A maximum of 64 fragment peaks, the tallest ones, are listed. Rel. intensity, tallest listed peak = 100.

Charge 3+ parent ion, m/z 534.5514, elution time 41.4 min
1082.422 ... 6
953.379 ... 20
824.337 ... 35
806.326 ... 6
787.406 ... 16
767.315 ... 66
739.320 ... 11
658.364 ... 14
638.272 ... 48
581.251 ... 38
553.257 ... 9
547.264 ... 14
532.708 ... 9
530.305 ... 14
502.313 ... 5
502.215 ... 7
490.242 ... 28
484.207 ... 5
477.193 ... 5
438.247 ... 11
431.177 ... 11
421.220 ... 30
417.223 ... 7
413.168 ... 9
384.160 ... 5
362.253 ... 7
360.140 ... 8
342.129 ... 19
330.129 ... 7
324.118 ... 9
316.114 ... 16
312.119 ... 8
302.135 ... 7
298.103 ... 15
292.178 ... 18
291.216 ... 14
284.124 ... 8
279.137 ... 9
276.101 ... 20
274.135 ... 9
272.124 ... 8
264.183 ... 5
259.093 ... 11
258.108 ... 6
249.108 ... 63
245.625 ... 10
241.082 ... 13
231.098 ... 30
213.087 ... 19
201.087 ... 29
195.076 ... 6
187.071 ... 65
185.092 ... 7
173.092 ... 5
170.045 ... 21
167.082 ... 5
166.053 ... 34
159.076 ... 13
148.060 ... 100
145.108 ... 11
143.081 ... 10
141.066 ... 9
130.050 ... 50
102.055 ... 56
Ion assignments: imm. E at 102.055, y1-H2O at 130.050, internal-AA at 143.081, cleaved tag at 145.108, y1 at 148.060, internal-GE-CO at 159.076, internal-EA-CO at 173.092, internal-GE at 187.071, internal-EA at 201.087, y2-H2O at 231.098, internal-EE-H2O at 241.082, y2 at 249.108, internal-EE at 259.093, a1 at 264.183, internal-EAA at 272.124, internal-AET-H2O at 284.124, b1 at 292.178, internal-EGE-H2O at 298.103, internal-AET at 302.135, internal-EEA-H2O at 312.119, internal-EGE at 316.114, internal-EEA at 330.129, y3-H2O at 360.140, b2 at 421.220, y4-H2O at 431.177, y5-H2O at 502.215, a3 at 553.257, b3 at 581.251, b4 at 638.272, a5 at 739.320, b5 at 767.315, b6-H2O at 806.326, b6 at 824.337, b7 at 953.379, b8 at 1082.422
Likeliest peptide: [iTRAQ4plex]-FEC[Carbamidomethyl]GEGEEAAETE (very high)
Modified residues: an iTRAQ 4-plex tag on the N-terminus and carbamidomethylation on C3; Elemental formula: C62[13C]3H96N15[15N]O29S; Cleavages seen: 10 of 12; From protein: Elongation factor Ts, mitochondrial (TSFM, P43897)

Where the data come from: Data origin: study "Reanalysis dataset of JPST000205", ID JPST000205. organism=Homo sapiens. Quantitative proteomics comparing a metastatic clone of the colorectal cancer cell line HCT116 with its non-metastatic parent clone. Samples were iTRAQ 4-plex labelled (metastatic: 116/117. Sample details: strain: HCT116; material: cells; health: colorectal cancer; itraq mix: metastatic clone (116, 117) vs non-metastatic parent clone (114, 115). Protein cleavage by trypsin. Mass spectrometer: LTQ Orbitrap Velos.